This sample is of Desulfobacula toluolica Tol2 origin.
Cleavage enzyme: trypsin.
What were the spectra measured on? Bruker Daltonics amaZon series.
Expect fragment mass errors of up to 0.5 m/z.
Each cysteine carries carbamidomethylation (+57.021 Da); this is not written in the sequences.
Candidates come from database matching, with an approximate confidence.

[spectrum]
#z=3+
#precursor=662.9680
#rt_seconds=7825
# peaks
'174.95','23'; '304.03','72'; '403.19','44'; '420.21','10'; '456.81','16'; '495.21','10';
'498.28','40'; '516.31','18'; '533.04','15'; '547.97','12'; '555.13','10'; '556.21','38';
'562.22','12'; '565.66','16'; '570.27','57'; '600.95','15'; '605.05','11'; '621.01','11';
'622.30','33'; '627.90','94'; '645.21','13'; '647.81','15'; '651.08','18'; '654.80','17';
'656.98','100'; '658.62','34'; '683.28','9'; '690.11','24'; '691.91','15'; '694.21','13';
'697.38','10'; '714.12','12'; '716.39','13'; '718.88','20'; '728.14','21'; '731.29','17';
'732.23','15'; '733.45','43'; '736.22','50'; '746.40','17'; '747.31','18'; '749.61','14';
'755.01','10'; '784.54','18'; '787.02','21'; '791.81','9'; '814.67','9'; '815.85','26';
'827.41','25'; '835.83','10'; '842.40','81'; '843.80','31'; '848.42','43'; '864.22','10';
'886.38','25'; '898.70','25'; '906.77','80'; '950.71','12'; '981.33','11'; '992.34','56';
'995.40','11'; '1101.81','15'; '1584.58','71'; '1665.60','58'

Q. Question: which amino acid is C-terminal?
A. R, arginine.

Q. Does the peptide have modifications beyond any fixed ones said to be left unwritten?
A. No reportable modification.

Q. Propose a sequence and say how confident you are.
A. RVNFDVFNFDGCIVER (99%)

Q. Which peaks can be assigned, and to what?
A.
174.95,y1
304.03,y2
403.19,y3
498.28,y8++
516.31,y4
555.13,y9++
570.27,b9++
627.90,b10++
656.98,prec-H2O+++
731.29,b6
733.45,y6
736.22,b12++ or y12++
842.40,b14++
848.42,y7
906.77,b15++
992.34,b8
995.40,y8
1584.58,b13

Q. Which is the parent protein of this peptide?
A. QmoB: predicted quinone interacting membrane bound oxidoreductase, subunit B (qmoB, K0NFV0), residues 70 to 85.

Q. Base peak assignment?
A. m/z 656.98 is prec-H2O+++: the whole peptide after loss of water.